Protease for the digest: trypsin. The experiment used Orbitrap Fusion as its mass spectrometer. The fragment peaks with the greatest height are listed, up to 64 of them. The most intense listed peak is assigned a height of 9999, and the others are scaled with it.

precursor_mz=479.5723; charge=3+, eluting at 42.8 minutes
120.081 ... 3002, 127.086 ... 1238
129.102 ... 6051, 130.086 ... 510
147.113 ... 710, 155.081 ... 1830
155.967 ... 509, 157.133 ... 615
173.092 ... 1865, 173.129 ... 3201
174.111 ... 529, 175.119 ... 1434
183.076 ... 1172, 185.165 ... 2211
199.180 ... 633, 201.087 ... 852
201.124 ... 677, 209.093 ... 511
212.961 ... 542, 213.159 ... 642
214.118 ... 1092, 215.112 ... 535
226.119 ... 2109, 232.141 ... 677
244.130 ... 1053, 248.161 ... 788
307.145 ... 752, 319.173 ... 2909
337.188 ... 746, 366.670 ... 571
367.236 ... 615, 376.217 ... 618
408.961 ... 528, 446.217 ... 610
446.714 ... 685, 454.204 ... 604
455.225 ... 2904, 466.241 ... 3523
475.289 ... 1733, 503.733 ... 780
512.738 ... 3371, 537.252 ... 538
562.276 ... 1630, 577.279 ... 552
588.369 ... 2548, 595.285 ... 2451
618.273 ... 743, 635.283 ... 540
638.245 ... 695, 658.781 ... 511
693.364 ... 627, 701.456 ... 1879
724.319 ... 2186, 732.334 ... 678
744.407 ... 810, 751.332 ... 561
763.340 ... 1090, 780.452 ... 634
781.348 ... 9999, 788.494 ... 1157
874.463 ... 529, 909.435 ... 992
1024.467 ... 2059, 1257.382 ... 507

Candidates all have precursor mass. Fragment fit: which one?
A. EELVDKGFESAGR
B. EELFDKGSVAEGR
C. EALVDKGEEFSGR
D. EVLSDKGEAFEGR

Selected: C, EALVDKGEEFSGR.

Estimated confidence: almost certain
Peak identities: 175.12 y1, 232.14 y2, 319.17 y3, 466.24 y4, 595.29 y5, 724.32 y6, 781.35 y7, 909.44 y8, 455.23 y8++, 1024.47 y9, 512.74 y9++, 562.28 y10++, 201.09 b2, 215.11 y2-NH3, 577.28 y5-H2O, 763.34 y7-H2O, 446.22 y8-H2O++, 446.71 y8-NH3++, 503.73 y9-H2O++, 183.08 b2-H2O, 173.09 a2, 185.17 int. LV-CO, 213.16 int. LV, 244.13 int. DK, 120.08 imm(F)